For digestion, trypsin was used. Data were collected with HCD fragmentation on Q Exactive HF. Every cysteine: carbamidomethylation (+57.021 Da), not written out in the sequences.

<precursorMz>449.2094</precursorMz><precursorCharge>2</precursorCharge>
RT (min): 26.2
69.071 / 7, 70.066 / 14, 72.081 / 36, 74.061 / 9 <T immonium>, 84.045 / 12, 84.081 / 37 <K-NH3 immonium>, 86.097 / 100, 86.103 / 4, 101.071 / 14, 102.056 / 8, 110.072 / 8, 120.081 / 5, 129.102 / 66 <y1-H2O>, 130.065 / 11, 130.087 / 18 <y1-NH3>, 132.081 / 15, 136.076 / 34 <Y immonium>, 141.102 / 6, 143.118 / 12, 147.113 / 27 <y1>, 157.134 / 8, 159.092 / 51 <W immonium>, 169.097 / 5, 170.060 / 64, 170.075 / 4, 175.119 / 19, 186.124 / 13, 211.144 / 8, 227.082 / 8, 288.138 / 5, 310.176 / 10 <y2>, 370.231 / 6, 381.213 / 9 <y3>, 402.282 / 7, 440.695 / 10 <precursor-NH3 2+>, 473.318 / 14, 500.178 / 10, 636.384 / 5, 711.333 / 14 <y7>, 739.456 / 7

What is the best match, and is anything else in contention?
* WGGTDAYK	99%